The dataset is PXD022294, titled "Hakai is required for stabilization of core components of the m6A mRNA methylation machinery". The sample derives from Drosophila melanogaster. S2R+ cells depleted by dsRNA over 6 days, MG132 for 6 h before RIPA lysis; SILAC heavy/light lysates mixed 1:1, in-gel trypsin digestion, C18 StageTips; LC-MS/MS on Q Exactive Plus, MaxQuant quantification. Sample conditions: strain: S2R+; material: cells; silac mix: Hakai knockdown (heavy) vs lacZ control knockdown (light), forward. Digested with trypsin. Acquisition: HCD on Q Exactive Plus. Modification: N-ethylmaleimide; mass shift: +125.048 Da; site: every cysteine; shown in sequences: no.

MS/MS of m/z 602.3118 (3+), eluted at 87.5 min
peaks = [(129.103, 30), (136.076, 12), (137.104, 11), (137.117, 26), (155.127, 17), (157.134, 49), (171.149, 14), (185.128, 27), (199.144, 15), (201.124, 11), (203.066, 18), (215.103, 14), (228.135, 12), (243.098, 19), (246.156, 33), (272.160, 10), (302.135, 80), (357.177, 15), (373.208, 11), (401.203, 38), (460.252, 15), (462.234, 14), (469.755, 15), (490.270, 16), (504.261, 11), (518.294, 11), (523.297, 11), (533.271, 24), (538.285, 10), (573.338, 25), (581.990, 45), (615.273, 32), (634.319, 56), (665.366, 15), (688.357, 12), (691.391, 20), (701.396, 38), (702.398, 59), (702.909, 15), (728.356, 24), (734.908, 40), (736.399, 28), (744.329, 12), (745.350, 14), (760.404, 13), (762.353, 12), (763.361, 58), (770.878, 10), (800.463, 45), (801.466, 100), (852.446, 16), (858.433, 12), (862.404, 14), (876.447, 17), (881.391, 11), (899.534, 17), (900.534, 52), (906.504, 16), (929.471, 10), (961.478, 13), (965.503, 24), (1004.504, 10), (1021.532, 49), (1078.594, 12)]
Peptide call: ATVQNSVTGALETANYR[Label:13C(6)15N(4)]
Estimated probability: 90%
Chemical formula: C69[13C]6H123N19[15N]4O28 | Mass error: +8.0 ppm | Matched intensity: 17% | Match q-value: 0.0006 | Protein's organism: Drosophila melanogaster | Neutral mass: 1803.914 Da
Fragment annotation:
ion	m/z
imm. Y	136.08
y1	185.13
b3	272.16
y3	462.23
y4	533.27
y5	634.32
y6-H2O	745.35
y6	763.36
b9	858.43
y7	876.45
b10	929.47
y9	1004.50